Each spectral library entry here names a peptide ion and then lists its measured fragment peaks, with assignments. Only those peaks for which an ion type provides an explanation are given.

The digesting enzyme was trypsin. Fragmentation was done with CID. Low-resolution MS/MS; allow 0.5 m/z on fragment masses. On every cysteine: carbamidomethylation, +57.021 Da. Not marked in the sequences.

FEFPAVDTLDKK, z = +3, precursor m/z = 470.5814
249.07 16 a2
275.18 6 y2
277.09 16 b2
424.12 2 b3
493.83 15 y9++
558.33 4 y10-H2O++
567.45 100 y10++
632.33 10 b11++ or y11++
691.23 3 b6
692.22 1 b6 isotope
ID confidence: secure

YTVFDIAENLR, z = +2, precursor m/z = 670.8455
247.09 28 b2-H2O
265.02 24 b2
288.13 16 y2
346.09 71 b3-H2O
402.22 34 y3
483.10 19 a4
493.26 17 b4-H2O
531.16 99 y4
532.15 28 y4 isotope
538.63 26 y9++
602.19 100 y5
603.23 52 y5 isotope
626.13 20 b5
662.12 31 p-H2O++
715.24 52 y6
716.23 18 y6 isotope
721.29 32 b6-H2O
739.30 27 b6
810.11 32 b7
830.35 66 y7
831.35 36 y7 isotope
939.30 14 b8
977.29 77 y8
978.38 55 y8 isotope
1076.46 81 y9
1077.31 22 y9 isotope
ID confidence: secure

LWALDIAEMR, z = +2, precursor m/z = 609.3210
272.11 16 a2
300.08 54 b2
306.06 10 y2
371.12 40 b3
372.09 8 b3 isotope
435.09 23 y3
436.06 6 y3 isotope
456.17 8 a4
484.13 12 b4
506.11 24 y4
507.16 9 y4 isotope
600.50 26 p-H2O++
619.27 16 y5
620.23 8 y5 isotope
712.23 11 b6
734.21 39 y6
735.20 18 y6 isotope
783.40 13 b7
784.39 8 b7 isotope
847.33 35 y7
848.28 16 y7 isotope
918.30 100 y8
919.31 53 y8 isotope
ID confidence: secure

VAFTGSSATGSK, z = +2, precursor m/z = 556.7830
171.07 5 b2
273.01 5 y3-H2O
291.04 6 y3
318.05 7 b3
375.18 4 y4-NH3
392.04 8 y4
401.20 8 b4-H2O
419.10 27 b4
420.26 5 b4 isotope
462.95 23 y5 or y10-H2O++
471.74 100 y10++
476.17 6 b5
547.65 99 p-H2O++
550.28 15 y6
551.23 6 y6 isotope
637.22 18 y7
638.35 7 y7 isotope
676.30 4 y8-H2O
694.27 47 y8
695.28 11 y8 isotope
795.22 35 y9
796.21 16 y9 isotope
804.35 4 b9-H2O
942.37 36 y10
943.31 22 y10 isotope
1013.39 8 y11
ID confidence: secure

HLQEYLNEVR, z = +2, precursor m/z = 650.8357
223.09 16 a2
251.15 53 b2
274.13 52 y2
361.07 32 b3-H2O
508.27 15 b4
517.14 22 y4
784.25 12 b6
793.28 20 y6
922.52 27 y7
1027.40 11 b8
1032.35 9 y8-H2O
1050.33 100 y8
1051.45 75 y8 isotope
1163.59 11 y9
ID confidence: secure